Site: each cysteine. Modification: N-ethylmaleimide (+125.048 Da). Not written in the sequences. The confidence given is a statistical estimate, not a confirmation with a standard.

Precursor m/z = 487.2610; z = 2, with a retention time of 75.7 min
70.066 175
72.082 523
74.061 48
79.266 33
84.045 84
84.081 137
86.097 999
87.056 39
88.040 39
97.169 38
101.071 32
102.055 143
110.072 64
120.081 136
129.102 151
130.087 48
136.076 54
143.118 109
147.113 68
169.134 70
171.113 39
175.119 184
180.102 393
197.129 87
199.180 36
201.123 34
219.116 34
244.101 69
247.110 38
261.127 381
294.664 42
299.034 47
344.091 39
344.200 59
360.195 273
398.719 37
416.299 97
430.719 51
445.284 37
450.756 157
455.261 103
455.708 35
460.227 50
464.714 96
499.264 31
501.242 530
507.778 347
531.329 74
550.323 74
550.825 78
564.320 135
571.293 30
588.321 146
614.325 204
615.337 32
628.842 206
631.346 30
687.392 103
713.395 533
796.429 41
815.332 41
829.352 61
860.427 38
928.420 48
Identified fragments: 175.119 (y1), 501.242 (y4), 614.325 (y5), 713.395 (y6), 860.427 (y7), 430.719 (y7 2+), 261.127 (b2), 360.195 (b3), 796.429 (y7-CH4SO), 398.719 (y7-CH4SO 2+), 197.129 (b2-CH4SO), 455.261 (parent-CH4SO 2+), 219.116 (int M[+15.9949]V-CO), 247.110 (int M[+15.9949]V), 70.066 (P immonium), 72.082 (V immonium), 86.097 (L/I immonium), 87.056 (N immonium), 88.040 (D immonium)
First choice: IM[+15.9949]VIPNDR (firm)
Chemical formula: C41H72N12O13S
Precursor error: +1.2 ppm
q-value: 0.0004
Species: Drosophila melanogaster

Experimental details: Source organism: Drosophila melanogaster. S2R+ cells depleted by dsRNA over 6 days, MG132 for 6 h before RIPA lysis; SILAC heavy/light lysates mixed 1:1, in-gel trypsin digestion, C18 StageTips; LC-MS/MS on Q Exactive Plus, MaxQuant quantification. Conditions of this sample: strain: S2R+; material: cells; genotype: control knockdown (lacZ dsRNA). Digestion enzyme: trypsin. Data were collected with HCD fragmentation on Q Exactive Plus.